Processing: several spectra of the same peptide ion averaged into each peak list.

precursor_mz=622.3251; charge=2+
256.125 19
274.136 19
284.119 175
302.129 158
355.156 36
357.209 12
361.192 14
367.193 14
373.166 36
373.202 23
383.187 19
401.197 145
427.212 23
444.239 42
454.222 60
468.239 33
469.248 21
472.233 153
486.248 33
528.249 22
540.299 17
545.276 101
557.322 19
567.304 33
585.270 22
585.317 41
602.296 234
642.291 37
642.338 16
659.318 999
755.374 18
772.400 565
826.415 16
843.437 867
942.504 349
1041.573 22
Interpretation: DSVVALGGPSWR
Confidence: 99%
Elemental formula: C55H86N16O17 | Calculated monoisotopic mass: 1242.6357 Da | Intensity explained: 95% | From protein: Peroxidase 70 (PER70, A5H452) | Residues the ladder does not order: D1-S2, P9-S10, W11-R12
Annotated peaks: 274.136 (a3); 284.119 (b3-H2O); 302.129 (b3); 357.209 (SVVA internal); 361.192 (y2); 373.202 (a4); 383.187 (b4-H2O); 401.197 (b4); 444.239 (a5); 454.222 (b5-H2O); 472.233 (b5); 528.249 (y4-NH3); 545.276 (y4); 557.322 (a6); 567.304 (b6-H2O); 585.270 (y5-NH3); 585.317 (b6); 602.296 (y5); 642.291 (y6-NH3); 642.338 (b7); 659.318 (y6); 755.374 (y7-NH3); 772.400 (y7); 826.415 (y8-NH3); 843.437 (y8); 942.504 (y9); 1041.573 (y10)

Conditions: Sample from Zea mays. Fragmentation = CID.